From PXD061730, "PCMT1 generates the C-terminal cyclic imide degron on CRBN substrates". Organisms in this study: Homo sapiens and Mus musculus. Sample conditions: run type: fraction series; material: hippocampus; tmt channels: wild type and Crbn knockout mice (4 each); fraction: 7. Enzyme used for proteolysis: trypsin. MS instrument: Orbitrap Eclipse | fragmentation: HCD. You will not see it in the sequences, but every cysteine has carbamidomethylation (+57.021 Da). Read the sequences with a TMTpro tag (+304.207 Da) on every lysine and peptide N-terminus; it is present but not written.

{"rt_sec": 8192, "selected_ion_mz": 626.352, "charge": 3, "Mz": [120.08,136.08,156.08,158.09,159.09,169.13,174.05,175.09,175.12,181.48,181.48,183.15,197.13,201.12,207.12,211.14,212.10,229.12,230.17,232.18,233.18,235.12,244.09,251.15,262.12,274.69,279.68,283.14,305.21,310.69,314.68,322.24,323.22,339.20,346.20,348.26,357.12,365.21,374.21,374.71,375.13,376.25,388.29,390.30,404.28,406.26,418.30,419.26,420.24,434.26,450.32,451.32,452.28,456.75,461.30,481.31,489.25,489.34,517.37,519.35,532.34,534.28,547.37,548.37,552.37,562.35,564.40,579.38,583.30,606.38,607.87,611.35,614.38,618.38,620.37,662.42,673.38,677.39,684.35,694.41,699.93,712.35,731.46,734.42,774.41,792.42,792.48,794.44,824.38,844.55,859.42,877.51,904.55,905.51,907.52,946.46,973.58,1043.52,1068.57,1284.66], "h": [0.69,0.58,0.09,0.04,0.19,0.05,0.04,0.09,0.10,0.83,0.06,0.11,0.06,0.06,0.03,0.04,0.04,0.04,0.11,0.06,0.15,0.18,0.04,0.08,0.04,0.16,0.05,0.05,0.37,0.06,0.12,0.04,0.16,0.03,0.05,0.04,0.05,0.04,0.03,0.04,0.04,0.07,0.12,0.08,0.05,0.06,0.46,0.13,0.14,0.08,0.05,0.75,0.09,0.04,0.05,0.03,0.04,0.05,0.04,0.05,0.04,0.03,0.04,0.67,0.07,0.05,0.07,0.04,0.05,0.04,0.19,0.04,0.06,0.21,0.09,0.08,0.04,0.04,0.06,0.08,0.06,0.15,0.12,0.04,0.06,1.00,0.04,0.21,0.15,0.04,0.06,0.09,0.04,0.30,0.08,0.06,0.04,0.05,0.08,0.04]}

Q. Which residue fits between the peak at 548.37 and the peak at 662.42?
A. Between the peaks lies a gap of 114.05, matching asparagine (N), for which the residue mass is 114.04.

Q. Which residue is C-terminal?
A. Lysine, symbol K.

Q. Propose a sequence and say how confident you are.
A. LW[Oxidation]GDIYFNPK (prob. 0.90)

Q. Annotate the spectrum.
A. {"y1": 451.32, "y2": 548.37, "y2(2+)": 274.69, "y3": 662.42, "b1": 418.30, "b2": 620.37, "b3": 677.39, "b4": 792.42, "b5": 905.51, "b6": 1068.57, "b4-H2O": 774.41, "a1": 390.30, "a5": 877.51, "int DI-CO": 201.12, "int NP": 212.10, "int DI": 229.12, "int FN": 262.12, "int W[Oxidation]GD": 375.13, "imm(F)": 120.08, "imm(Y)": 136.08, "imm(W)": 159.09, "cleaved tag": 305.21}

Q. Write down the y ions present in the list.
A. y1, y2 and y3.

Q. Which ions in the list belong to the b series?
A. b1, b2, b3, b4, b5 and b6.